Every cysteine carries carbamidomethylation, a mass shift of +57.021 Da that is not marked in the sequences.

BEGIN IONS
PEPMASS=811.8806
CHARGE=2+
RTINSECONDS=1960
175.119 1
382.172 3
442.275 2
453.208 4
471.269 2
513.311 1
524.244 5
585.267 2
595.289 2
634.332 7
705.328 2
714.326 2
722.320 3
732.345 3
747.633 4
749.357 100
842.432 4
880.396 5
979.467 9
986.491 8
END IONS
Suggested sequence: SAVEQEVMDYGPAAR
Probability: 0.90
Other contenders: none close
Molecular formula: C68H107N19O25S | Theoretical neutral mass: 1621.7406 Da | Precursor error: +3.7 ppm | Intensity explained: 73% | Bonds covered: 6 of 14 | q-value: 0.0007
Explained peaks:
y1 175.119
y5 471.269
y6 634.332
y7 749.357
y8 880.396
y9 979.467

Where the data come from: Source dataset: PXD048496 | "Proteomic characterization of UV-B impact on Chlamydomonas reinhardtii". Sample origin: Chlamydomonas reinhardtii. Sample details: material: cells, membrane-enriched pellet; treatment: control (UV-B blocked); time: 16 h; medium: High Salt Medium. Digest: trypsin. The instrument in this experiment was Q Exactive HF.